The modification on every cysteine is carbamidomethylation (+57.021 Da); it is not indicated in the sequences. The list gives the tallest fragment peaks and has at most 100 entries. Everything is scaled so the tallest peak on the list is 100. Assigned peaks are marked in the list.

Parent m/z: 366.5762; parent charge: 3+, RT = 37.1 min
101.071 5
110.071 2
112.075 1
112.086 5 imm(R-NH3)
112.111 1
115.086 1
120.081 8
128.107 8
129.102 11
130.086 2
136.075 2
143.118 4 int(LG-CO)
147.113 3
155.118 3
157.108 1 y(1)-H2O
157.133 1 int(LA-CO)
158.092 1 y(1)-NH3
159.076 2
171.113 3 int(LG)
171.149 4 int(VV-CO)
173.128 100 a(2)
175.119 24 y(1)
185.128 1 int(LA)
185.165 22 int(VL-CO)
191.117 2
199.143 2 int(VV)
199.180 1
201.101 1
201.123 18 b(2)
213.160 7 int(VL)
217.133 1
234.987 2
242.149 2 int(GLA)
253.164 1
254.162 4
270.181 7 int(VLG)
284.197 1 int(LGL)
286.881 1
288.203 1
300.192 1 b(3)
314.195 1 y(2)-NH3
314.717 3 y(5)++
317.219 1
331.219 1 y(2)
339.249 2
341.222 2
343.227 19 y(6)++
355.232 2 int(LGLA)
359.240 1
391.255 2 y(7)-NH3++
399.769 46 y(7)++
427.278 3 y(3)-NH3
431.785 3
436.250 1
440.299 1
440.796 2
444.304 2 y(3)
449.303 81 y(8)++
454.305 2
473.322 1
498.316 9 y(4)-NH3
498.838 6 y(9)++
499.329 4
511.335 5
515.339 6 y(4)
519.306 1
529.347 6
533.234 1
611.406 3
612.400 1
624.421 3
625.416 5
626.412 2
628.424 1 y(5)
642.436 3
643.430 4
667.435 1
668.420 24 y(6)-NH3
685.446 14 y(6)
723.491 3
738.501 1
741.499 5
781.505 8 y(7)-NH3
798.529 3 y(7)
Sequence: TVVLGLALRR, probability 0.99
PTMs: none; Calculated mass: 1096.7081 Da; Precursor error: -1.2 ppm; Intensity explained: 77%; Measured neutral mass: 1096.707 Da; Order not fixed by the main ion series: none

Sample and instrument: Recorded for this sample: run type: standard. The technique used to fragment the peptides was HCD. The sample consists of synthetic peptides.